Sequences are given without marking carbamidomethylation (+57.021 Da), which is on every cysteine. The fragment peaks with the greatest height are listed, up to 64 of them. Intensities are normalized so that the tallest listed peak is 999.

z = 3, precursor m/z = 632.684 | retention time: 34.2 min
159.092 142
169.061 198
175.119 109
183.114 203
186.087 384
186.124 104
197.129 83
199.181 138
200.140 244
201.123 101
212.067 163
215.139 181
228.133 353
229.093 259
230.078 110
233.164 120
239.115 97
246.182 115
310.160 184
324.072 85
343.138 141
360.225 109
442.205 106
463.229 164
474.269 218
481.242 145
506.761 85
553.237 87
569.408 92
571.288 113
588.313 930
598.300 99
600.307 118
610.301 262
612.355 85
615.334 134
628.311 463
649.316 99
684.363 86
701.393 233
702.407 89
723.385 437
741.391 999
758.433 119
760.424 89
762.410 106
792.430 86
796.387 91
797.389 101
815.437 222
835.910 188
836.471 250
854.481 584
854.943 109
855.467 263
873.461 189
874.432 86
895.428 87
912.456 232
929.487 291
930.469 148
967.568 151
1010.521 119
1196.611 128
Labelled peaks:
ion	m/z
int(LN-CO)	200.140
a2	215.139
int(LN)	228.133
int(NN)	229.093
int(TH)	239.115
y2	246.182
int(NNN)	343.138
y3	360.225
int(NNNV)	442.205
b4-H2O	463.229
y4	474.269
b4	481.242
y5-NH3	571.288
y5	588.313
b5-H2O	610.301
b5	628.311
y6-NH3	684.363
y6	701.393
b6-H2O	723.385
b6	741.391
y7	815.437
b7-H2O	836.471
b7	854.481
y8-NH3	912.456
y8	929.487
b8	967.568
Ranking:
  ELTHFLILNNINNNVK [high, 99%]
PTMs: none | Formula: C85H138N24O25 | Theoretical neutral mass: 1895.0265 Da | Bonds covered: 11 of 15 | Measured neutral mass: 1895.030 Da | Order taken from the database: E1-H4, V15-K16

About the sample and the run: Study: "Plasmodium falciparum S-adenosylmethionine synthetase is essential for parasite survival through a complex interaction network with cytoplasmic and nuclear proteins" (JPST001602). The sample: organism: Plasmodium falciparum; strain: NF54; extract: streptavidin pull-down of biotinylated proteins; method: nanoLC-MS/MS Orbitrap Exploris 480 DDA positive mode. Digestion was done with trypsin. Note that fragmentation was by HCD.